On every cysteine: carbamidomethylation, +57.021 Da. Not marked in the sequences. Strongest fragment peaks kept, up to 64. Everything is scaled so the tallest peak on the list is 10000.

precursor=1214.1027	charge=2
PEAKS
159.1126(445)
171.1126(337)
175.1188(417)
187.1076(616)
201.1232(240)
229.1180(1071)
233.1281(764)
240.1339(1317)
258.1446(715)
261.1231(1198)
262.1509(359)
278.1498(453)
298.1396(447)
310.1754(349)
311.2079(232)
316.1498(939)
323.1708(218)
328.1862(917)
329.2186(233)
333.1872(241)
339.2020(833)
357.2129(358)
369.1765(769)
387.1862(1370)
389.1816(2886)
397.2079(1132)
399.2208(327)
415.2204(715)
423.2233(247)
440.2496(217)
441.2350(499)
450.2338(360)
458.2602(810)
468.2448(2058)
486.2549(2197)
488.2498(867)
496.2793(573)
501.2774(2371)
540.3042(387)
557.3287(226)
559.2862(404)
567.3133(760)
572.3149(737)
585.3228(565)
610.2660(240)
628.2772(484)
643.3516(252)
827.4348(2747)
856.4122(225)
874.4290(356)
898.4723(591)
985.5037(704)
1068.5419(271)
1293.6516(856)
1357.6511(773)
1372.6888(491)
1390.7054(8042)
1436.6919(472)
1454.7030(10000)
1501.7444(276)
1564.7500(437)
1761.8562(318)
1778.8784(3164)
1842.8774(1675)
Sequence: VASVEVPYQPPQM(+15.99)SAPSAAPAASR (0.99)
Chemical formula: C105H167N29O35S | Precursor mass error: +0.3 ppm | Bond coverage: 16 of 23 | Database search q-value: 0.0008 | Precursor neutral mass: 2426.191 Da | Residues the ladder does not order: V1-A2, P7-Q9, P11-M13, P16-S17, P20-A21
Annotated peaks: 175.1188 (y1); 262.1509 (y2); 333.1872 (y3); 501.2774 (y5); 572.3149 (y6); 643.3516 (y7); 827.4348 (y9); 898.4723 (y10); 985.5037 (y11); 1357.6511 (y14); 1454.7030 (y15); 1842.8774 (y18); 171.1126 (b2); 258.1446 (b3); 357.2129 (b4); 486.2549 (b5); 585.3228 (b6); 1068.5419 (y12-CH4SO); 1293.6516 (y14-CH4SO); 1390.7054 (y15-CH4SO); 1436.6919 (y15-H2O); 1564.7500 (y16-H2O); 1778.8784 (y18-CH4SO); 240.1339 (b3-H2O); 339.2020 (b4-H2O); 468.2448 (b5-H2O); 567.3133 (b6-H2O); 329.2186 (a4); 458.2602 (a5); 557.3287 (a6); 159.1126 (internal-SV-CO); 187.1076 (internal-SV); 201.1232 (internal-VE-CO); 229.1180 (internal-VE); 233.1281 (internal-PY-CO); 261.1231 (internal-PY); 298.1396 (internal-SVE-H2O); 310.1754 (internal-VEV-H2O); 316.1498 (internal-SVE); 323.1708 (internal-QPP); 328.1862 (internal-VEV); 387.1862 (internal-ASVE); 389.1816 (internal-PYQ); 415.2204 (internal-SVEV); 488.2498 (internal-VPYQ); 628.2772 (internal-PPQM(+15.99)SA)

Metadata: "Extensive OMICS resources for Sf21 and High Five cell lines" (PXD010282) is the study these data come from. The study covers Spodoptera frugiperda and Trichoplusia ni. Sample conditions: strain: Sf21; material: cells; extract: tryptic peptides, high pH reversed-phase prefractionated; method: MaxQuant Andromeda peak list, HCD FTMS. Digested with trypsin. Where isotope peaks gave a fragment's charge, it was converted to its singly charged m/z.